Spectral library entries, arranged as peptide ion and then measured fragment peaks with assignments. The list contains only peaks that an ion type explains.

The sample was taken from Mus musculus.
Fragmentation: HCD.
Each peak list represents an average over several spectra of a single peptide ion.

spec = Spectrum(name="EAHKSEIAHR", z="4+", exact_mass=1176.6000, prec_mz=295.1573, MZ=[84.044,84.081,86.096,101.107,102.054,110.071,112.086,156.591,157.107,158.091,175.117,181.107,183.075,185.126,189.085,192.110,209.102,217.080,248.651,266.159,268.133,277.141,290.651,304.167,312.176,320.133,332.655,366.188,383.212,448.229,496.295,535.262,664.302,712.364], rel=[40,56,61,2,13,100,8,13,4,8,50,5,3,5,6,5,16,5,2,5,2,3,5,3,28,11,5,4,31,5,9,2,2,3], ann=["immonium E-H2O","immonium K-NH3","immonium L/I","immonium K","a1","immonium H","immonium R-NH3","y2^2","y1-H2O","y1-NH3","y1","internal AH-CO","b2-H2O","internal IA","internal SE-CO","y3^2","internal AH","internal SE","y4^2","internal HK","b5-H2O^2","b5^2","prec-H2O^4","y5-H2O^2","y2","b3-H2O","b6-H2O^2","y3-NH3","y3","b4-H2O","y4","b5-H2O","b6-H2O","y6"])
Confidence in the match: 99%

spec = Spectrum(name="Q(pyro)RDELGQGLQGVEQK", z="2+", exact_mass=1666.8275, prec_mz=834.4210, MZ=[129.102,130.086,147.113,157.097,186.087,201.123,229.118,240.097,243.107,257.160,258.108,258.144,268.137,275.171,286.141,356.190,366.139,383.166,386.203,404.213,414.197,434.201,484.212,490.743,495.182,503.282,512.210,543.275,554.770,560.303,583.282,597.303,625.294,654.323,665.292,670.353,671.333,682.314,688.361,782.377,801.444,810.372,825.416,825.908,850.367,851.367,858.467,867.391,952.482,963.454,980.477,1043.542,1044.560,1080.543,1108.535,1137.556,1148.532,1156.627,1165.561,1236.630,1247.601,1264.626,1285.664,1365.673,1393.670,1493.729,1494.737,1521.727], rel=[52,25,38,10,7,9,8,13,9,41,12,62,12,56,13,4,4,23,66,37,7,9,4,4,10,9,37,3,7,56,38,7,36,4,7,7,22,22,20,11,4,55,35,72,3,3,32,35,33,11,59,22,11,18,69,7,6,10,61,53,4,82,8,33,100,8,8,26], ann=["y1-H2O","y1-NH3","y1","internal GV","internal GQ","internal VE-CO","internal VE","internal EQ-H2O","internal GQG","y2-H2O","internal EQ","y2-NH3","b2","y2","internal GVE","internal LGQG","b3-NH3","b3","y3-H2O","y3","internal QGVE","b8^2","a4","b9^2","b4-NH3","y4","b4","y5-NH3","b10^2","y5","b11^2","a5","b5","a6","b6-NH3","y6-H2O","y6-NH3","b6","y6","a7","y7","b7","prec-H2O^2","prec-NH3^2","b8-NH3","b8-NH3 isotope","y8","b8","a9","b9-NH3","b9","y10","y10 isotope","a10","b10","a11","b11-NH3","y11","b11","a12","b12-NH3","b12","y12","a13","b13","a14","a14 isotope","b14"])
Confidence in the match: 99%

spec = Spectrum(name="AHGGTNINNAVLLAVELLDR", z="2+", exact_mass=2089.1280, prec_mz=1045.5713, MZ=[175.119,181.109,209.104,266.125,290.145,323.145,396.197,403.233,406.183,424.194,443.224,516.316,520.224,521.216,538.233,623.326,633.313,645.359,651.321,744.431,748.347,765.363,815.464,862.396,863.413,879.407,922.453,928.552,933.425,950.447,1001.528,1010.053,1010.557,1021.521,1032.478,1036.572,1037.062,1041.632,1049.512,1140.706,1145.587,1162.607,1211.749,1258.649,1275.685,1325.791,1346.741,1422.791,1439.825,1445.778,1552.912,1666.968,1768.035,1825.030,1826.011,1865.010,1882.050], rel=[53,15,100,23,10,11,6,11,12,14,7,21,8,6,22,16,7,28,42,24,6,21,60,7,6,16,8,36,8,26,6,23,32,8,11,18,48,61,31,39,7,19,33,6,19,29,10,7,76,9,20,20,10,13,18,8,54], ann=["y1","a2","b2","b3","y2","b4","a5","y3","b5-H2O","b5","internal TNIN","y4","b6-H2O","b6-NH3","b6","a7","b7-H2O","y5","b7","y6","b8-NH3","b8","y7","b9-NH3","b9-NH3 isotope","b9","a10","y8","b10-NH3","b10","y19-NH3^2","y19^2","y19^2 isotope","a11","b11-NH3","prec-H2O^2","prec-NH3^2","y9","b11","y10","b12-NH3","b12","y11","b13-NH3","b13","y12","b14","y13-NH3","y13","b15","y14","y15","y16","y17","y17 isotope","y18-NH3","y18"])
Confidence in the match: 99%

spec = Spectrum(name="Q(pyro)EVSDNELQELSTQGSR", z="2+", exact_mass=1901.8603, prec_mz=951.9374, MZ=[175.119,226.081,230.077,230.114,240.098,241.082,244.092,245.121,258.107,262.151,284.122,299.097,302.138,312.155,317.109,319.172,340.150,353.182,357.176,359.118,371.194,409.170,427.181,429.217,430.207,446.152,447.229,514.215,524.199,530.266,542.207,548.279,617.300,618.288,635.310,656.252,730.391,748.394,767.281,785.295,877.437,881.358,898.383,987.481,988.467,1005.493,1118.579,1155.477,1229.611,1230.609,1247.611,1248.630,1361.657,1476.687], rel=[10,3,2,2,2,2,13,2,4,8,2,4,2,8,13,30,23,4,4,4,6,4,13,2,2,16,17,8,8,2,10,32,2,3,100,10,2,46,11,81,54,4,7,10,14,61,44,11,3,4,12,9,11,3], ann=["y1","internal NE-H2O","internal DN","internal TQ","internal QE-H2O","b2","internal NE","y2-NH3","internal QE","y2","internal VSD-H2O","internal SDN-H2O","internal VSD","a3","internal SDN","y3","b3","internal ELQ-H2O","internal NEL","internal DNE","internal ELQ","b4-H2O","b4","y4-H2O","y4-NH3","internal SDNE","y4","a5","b5-H2O","y5-H2O","b5","y5","y6-H2O","y6-NH3","y6","b6","y7-H2O","y7","b7-H2O","b7","y8","b8-NH3","b8","y9-H2O","y9-NH3","y9","y10","b10","y11-H2O","y11-H2O isotope","y11","y11 isotope","y12","y13"])
Confidence in the match: 99%

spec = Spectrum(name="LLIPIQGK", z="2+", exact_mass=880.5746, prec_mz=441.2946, MZ=[70.066,84.045,84.081,86.097,129.102,130.086,147.112,183.149,199.180,204.133,211.143,227.175,271.669,332.194,445.278,542.331,655.415,768.499], rel=[10,4,7,100,5,2,4,4,46,1,5,36,14,3,4,42,19,4], ann=["immonium P","immonium Q-NH3","immonium K-NH3","immonium L/I","y1-H2O","y1-NH3","y1","internal IP-CO","a2","y2","internal IP","b2","y5^2","y3","y4","y5","y6","y7"])
Confidence in the match: 99%

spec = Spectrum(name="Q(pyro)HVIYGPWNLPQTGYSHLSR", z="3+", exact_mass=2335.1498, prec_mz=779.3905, MZ=[221.102,226.118,249.097,262.150,284.138,320.171,327.165,341.159,348.165,375.235,398.182,433.255,455.203,460.733,461.249,511.264,512.293,516.252,539.758,564.281,573.288,596.310,599.324,624.312,629.828,630.330,681.333,762.386,819.409,828.417,848.413,856.925,920.456,929.951,936.470,938.458,964.463,986.497,1031.488,1048.518,1078.508,1127.560,1128.543,1145.567,1163.584,1191.590,1258.656,1372.694], rel=[6,7,33,3,3,6,2,3,40,2,7,13,6,3,30,3,4,2,3,5,29,6,6,12,4,4,16,5,16,7,4,9,22,2,3,9,6,2,3,11,22,4,7,100,2,14,8,6], ann=["a2","internal PQ","b2","y2","internal PW","a3","internal PQT","internal GPW","b3","y3","internal PWN","a4","internal GPWN","y8^2","b4","internal PWNL","y4","y9-NH3^2","b9^2","y10-H2O^2","y10^2","a5","y5","b5","y11^2","y11^2 isotope","b6","y6","y7","y14^2","y15-NH3^2","y15^2","y8","y16-NH3^2","a8","y16^2","b8","y17-NH3^2","y9-NH3","y9","b9","y10-H2O","y10-NH3","y10","a10","b10","y11","y12"])
Confidence in the match: 99%